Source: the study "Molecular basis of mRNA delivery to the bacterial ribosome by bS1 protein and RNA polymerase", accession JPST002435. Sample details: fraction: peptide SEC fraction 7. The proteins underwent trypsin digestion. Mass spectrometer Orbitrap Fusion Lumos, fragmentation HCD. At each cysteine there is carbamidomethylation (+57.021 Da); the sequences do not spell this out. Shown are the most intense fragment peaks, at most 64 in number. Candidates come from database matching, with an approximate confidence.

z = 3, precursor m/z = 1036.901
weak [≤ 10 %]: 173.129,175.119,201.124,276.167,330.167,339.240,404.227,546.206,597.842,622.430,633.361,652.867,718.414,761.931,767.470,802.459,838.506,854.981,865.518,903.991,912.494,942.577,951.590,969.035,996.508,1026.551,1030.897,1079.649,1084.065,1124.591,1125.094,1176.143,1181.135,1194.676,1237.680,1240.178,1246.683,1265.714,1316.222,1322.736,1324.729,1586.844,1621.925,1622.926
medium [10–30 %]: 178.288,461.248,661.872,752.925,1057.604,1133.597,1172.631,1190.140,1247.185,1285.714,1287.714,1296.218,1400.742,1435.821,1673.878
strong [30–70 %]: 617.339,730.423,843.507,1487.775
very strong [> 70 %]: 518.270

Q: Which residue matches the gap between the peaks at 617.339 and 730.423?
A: The gap comes to 113.084. The residue that fits is leucine or isoleucine (L/I), residue mass 113.084.

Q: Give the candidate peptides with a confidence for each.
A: SIEPLKVALQDAGLSVSDIDDVILVGGQTR (99%)

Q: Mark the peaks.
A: a2 173.129, y1 175.119, b2 201.124, y2 276.167, b3 330.167, int. PLK 339.240, y3 404.227, y4 461.248, y5 518.270, b11++ 597.842, y6 617.339, int. PLKVAL 622.430, b12++ 633.361, b13-H2O++ 652.867, b13++ 661.872, b14++ 718.414, y7 730.423, b15-H2O++ 752.925, b15++ 761.931, b7 767.470, b16-H2O++ 802.459, b8 838.506, y8 843.507, b17++ 854.981, b18++ 912.494, y9 942.577, b9 951.590, b19++ 969.035, b20++ 1026.551, prec-H2O+++ 1030.897, y10 1057.604, b10 1079.649, b21++ 1084.065, b22-H2O++ 1124.591, b22-NH3++ 1125.094, b22++ 1133.597, y11 1172.631, b23-H2O++ 1181.135, b23++ 1190.140, b11 1194.676, b24-H2O++ 1237.680, b24++ 1246.683, b24++ isotope 1247.185, b12 1265.714, y12 1285.714, b25-NH3++ 1287.714, b25++ 1296.218, b26-NH3++ 1316.222, b13 1322.736, b26++ 1324.729, y13 1400.742, b14 1435.821, y14 1487.775, y15 1586.844, b16 1621.925, b16 isotope 1622.926, y16 1673.878